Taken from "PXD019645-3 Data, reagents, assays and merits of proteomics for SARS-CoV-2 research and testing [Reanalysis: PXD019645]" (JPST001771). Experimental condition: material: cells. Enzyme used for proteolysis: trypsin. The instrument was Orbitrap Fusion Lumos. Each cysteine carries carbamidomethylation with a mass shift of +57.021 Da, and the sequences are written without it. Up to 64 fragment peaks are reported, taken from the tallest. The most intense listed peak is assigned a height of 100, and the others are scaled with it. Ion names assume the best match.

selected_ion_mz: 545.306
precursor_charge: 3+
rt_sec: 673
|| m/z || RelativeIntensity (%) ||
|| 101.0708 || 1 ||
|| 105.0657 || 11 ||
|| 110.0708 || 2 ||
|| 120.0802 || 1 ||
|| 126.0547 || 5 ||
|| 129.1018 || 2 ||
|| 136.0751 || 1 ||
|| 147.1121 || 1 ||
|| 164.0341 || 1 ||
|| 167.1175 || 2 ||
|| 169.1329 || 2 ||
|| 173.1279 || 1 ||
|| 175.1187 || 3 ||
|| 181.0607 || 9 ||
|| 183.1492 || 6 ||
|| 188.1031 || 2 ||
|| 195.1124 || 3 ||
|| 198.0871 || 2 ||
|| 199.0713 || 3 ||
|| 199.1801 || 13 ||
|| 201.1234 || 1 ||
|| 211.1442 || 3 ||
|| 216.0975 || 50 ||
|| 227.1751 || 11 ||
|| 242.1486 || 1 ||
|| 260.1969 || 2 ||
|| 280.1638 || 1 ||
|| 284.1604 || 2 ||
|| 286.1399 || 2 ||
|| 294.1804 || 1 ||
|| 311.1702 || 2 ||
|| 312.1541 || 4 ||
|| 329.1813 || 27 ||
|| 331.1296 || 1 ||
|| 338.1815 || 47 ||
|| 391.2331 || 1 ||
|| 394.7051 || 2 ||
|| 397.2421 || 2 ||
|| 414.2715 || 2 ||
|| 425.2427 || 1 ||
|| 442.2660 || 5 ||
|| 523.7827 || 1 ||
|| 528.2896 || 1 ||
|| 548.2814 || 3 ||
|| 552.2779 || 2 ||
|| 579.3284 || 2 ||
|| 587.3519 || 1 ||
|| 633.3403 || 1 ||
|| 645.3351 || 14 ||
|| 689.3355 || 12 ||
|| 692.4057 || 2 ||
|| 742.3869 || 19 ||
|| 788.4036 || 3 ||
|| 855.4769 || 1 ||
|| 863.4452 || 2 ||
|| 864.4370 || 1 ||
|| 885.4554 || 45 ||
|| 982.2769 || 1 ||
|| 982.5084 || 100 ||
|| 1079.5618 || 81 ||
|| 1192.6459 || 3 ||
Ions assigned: 982.5084 y(8); 1079.5618 y(9); 216.0975 b(2); 338.1815 y(2); 885.4554 y(7); 329.1813 b(3); 645.3351 internal PPVHVD; 199.1801 internal LI-28; 689.3355 y(5); 227.1751 internal LI; 183.1492 internal LP-28; 442.2660 b(4); 312.1541 b(3)-17; 548.2814 internal PVHVD; 1192.6459 y(10); 175.1187 y(1); 195.1124 internal PP; 211.1442 internal LP; 199.0713 b(2)-17; 788.4036 y(6); 552.2779 y(4); 110.0708 immonium H; 188.1031 a(2); 167.1175 internal PP-28; 414.2715 a(4); 311.1702 b(3)-18; 394.7051 y(6)^2+; 198.0871 b(2)-18; 101.0708 immonium Q; 528.2896 internal PPPVH; 242.1486 internal QL; 391.2331 internal PPPV; 294.1804 internal PPV; 136.0751 immonium Y; 425.2427 b(4)-17
Top hit: SQLILPPPVHVDYR, confident
Molecular formula: C76H120N20O20
Bond coverage: 11 of 13
Precursor neutral mass: 1632.896 Da
Order not shown by the fragments: S1-Q2, V11-D12